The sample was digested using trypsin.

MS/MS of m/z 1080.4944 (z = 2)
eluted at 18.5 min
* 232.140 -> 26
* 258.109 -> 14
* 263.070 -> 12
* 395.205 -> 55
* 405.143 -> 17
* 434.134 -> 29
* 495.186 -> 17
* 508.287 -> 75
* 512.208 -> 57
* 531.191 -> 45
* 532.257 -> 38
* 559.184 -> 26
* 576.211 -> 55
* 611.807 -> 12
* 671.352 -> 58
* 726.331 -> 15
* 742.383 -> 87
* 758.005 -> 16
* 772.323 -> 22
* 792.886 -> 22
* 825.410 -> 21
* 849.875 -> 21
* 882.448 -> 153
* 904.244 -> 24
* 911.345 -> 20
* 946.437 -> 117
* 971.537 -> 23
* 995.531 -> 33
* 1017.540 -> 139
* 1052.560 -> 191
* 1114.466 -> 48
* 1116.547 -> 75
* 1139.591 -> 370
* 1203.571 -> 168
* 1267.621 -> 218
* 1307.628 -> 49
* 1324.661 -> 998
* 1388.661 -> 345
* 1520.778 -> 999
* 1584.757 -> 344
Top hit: AADM(ox)GNPVGQSGLGM(ox)AYLYGR [99%]
Modifications: oxidation on M4 and oxidation on M15
Precursor error: -1.5 ppm
Matched intensity: 75%
Bonds covered: 12 of 20
Ion assignments:
* 232.140 -> 26 y2
* 258.109 -> 14 b3
* 263.070 -> 12 ?
* 395.205 -> 55 y3
* 405.143 -> 17 b4
* 434.134 -> 29 DM(ox)GN internal
* 495.186 -> 17 ?
* 508.287 -> 75 y4
* 512.208 -> 57 b6-CH4SO
* 531.191 -> 45 ?
* 532.257 -> 38 ?
* 559.184 -> 26 b6-NH3
* 576.211 -> 55 b6
* 611.807 -> 12 ?
* 671.352 -> 58 y5
* 726.331 -> 15 ?
* 742.383 -> 87 y6
* 758.005 -> 16 ?
* 772.323 -> 22 b8
* 792.886 -> 22 y15++
* 825.410 -> 21 ?
* 849.875 -> 21 ?
* 882.448 -> 153 y8-CH4SO
* 904.244 -> 24 ?
* 911.345 -> 20 ?
* 946.437 -> 117 y8
* 971.537 -> 23 ?
* 995.531 -> 33 y9-CH4SO
* 1017.540 -> 139 ?
* 1052.560 -> 191 ?
* 1114.466 -> 48 ?
* 1116.547 -> 75 y10
* 1139.591 -> 370 ?
* 1203.571 -> 168 y11
* 1267.621 -> 218 ?
* 1307.628 -> 49 ?
* 1324.661 -> 998 y13-CH4SO
* 1388.661 -> 345 y13
* 1520.778 -> 999 y15-CH4SO
* 1584.757 -> 344 y15